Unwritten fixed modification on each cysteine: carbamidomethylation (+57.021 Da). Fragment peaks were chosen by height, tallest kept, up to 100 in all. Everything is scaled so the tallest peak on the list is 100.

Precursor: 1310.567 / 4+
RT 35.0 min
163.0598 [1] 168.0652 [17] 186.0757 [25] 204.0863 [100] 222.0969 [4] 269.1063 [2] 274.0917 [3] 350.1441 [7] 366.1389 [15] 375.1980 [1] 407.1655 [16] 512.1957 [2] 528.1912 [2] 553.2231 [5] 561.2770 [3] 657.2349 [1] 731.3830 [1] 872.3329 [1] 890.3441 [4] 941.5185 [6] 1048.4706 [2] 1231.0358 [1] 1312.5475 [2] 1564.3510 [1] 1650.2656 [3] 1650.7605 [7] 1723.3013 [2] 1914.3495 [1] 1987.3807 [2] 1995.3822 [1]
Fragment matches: 375.1980 -> y4 | 561.2770 -> y5 +W | 731.3830 -> y7 +AV | 941.5185 -> y9 +PI | 269.1063 -> b2 +MH | 890.3441 -> b7 | 872.3329 -> b7-H2O | 168.0652 -> ox HexNAc-2H2O | 186.0757 -> ox HexNAc-H2O | 204.0863 -> ox HexNAc | 366.1389 -> ox HexHexNAc | 512.1957 -> ox HexHexNAcFuc | 528.1912 -> ox Hex2HexNAc | 1650.2656 -> Y1++ | 1723.3013 -> Y1+Fuc++ | 1650.7605 -> Y1++ M+1
Match: MHYDQSQPPYYNVTAM(ox)NVPIAVWNGGK, glycosylated (about 2143 Da of glycan, composition uncertain) (confidence 0.90)
Precursor neutral mass: 5238.239 Da

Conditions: Proteins digested either in solution (ISD) or by protein aggregation capture (PAC); optional plasma pretreatments coded SMSC and RPR; LC-MS/MS proteomics. Proteins were digested with trypsin. Fragmentation type: HCD.